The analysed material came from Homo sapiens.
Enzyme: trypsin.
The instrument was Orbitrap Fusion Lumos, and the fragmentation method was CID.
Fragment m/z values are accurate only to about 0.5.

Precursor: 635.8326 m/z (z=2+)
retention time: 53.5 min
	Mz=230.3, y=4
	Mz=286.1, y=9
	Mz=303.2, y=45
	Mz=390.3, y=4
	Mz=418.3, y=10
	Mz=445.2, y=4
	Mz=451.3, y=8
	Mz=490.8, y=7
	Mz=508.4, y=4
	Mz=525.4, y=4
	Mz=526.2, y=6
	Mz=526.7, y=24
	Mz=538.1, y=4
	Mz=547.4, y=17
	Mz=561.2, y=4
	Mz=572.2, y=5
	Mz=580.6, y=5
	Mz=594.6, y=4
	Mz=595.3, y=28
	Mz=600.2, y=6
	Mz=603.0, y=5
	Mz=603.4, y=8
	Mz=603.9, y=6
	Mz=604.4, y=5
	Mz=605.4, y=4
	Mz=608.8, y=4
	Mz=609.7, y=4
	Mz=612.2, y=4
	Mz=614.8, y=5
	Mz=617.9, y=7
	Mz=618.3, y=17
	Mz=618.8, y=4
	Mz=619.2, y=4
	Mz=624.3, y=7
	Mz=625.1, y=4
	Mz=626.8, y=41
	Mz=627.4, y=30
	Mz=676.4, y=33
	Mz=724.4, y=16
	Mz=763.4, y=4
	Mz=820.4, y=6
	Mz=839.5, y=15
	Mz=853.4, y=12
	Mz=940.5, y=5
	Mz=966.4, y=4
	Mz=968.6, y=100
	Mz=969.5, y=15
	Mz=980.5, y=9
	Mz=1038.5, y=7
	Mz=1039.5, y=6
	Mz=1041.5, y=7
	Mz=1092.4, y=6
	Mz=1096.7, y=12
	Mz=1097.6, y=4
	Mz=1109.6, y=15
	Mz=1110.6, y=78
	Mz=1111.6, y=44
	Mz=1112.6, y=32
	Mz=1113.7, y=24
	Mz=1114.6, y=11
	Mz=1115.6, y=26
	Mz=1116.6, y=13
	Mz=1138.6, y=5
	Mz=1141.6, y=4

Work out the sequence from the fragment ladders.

The neutral mass is 1269.651 Da for the 2+ precursor at m/z 635.8326.

y ladder, starting at 19.018 for water plus a proton, read from the C-terminus:
y2 303.2: +284.2 = a gap that fits F + H, or H + M(+15.99), or Q + R (order open)
y4 595.3: +292.1 = a gap that fits E + Y (order open)
y5 724.4: +129.1 = E
y6 853.4: +129.0 = E
MH+ - last y ion: 417.3 = L/I with the terminal +304.21

b series, reading in from the N-terminus, initial value a proton (1.007):
b1 418.3: +417.3 = L/I with the terminal +304.21
b2 547.4: +129.1 = E
b3 676.4: +129.0 = E
b4 839.5: +163.1 = Y
b5 968.6: +129.1 = E
b6 1096.7: +128.1 = Q
Gap between the last b ion and the whole peptide (MH+, less water): 155.9 = R

With a calculated mass of 1269.653 Da, [TMTpro]-LEEYEQR is the matched peptide. Telling L from I takes more than these masses.

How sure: 99%
Assigned peaks:
303.2 y2
595.3 y4
724.4 y5
853.4 y6
418.3 b1
547.4 b2
676.4 b3
839.5 b4
968.6 b5
1096.7 b6
286.1 y2-NH3
390.3 a1
626.8 parent-H2O²⁺
969.5 b5 isotope
1097.6 b6 isotope